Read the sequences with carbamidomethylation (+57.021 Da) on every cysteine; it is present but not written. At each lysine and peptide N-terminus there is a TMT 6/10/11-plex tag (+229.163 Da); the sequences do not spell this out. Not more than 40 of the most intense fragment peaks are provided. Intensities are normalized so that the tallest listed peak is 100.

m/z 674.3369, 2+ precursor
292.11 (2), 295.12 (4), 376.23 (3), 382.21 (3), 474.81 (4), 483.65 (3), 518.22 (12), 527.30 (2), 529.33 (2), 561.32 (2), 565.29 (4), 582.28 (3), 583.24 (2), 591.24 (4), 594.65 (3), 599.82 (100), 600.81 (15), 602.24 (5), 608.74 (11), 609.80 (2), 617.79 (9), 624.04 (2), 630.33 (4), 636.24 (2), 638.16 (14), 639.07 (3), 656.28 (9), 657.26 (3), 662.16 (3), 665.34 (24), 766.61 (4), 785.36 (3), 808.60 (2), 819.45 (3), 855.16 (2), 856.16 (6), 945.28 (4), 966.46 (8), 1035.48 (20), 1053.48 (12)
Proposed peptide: VMEETFSYL
Conf.: firm, 99%
Close rivals: none
Calculated monoisotopic mass: 1346.6631 Da
Precursor mass error: -2.9 ppm
Explained intensity: 26%
Backbone bonds with an ion: 4 of 8
Source protein: Arginase-1 (Arg1, P07824)
Organism: Rattus norvegicus
Observed mass: 1346.659 Da
Termini: one end was not made by the enzyme
Ions assigned:
  295.12 y2
  382.21 y3
  529.33 y4
  561.32 a3
  630.33 y5
  665.34 p-H2O 2+
  819.45 b5
  966.46 b6
  1035.48 b7-H2O
  1053.48 b7

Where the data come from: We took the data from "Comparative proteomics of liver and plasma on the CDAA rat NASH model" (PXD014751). Organism(s): Rattus norvegicus. Conditions of this sample: strain: Han Wistar (RjHan:WI); time: 12 weeks on diet; diet: CDAA and CSAA animals mixed in one TMT plex. Proteolysis was carried out with trypsin. Peptides were fragmented with CID and the spectra were recorded on Orbitrap Fusion Lumos. MS2 resolution: low (0.5 m/z tolerance).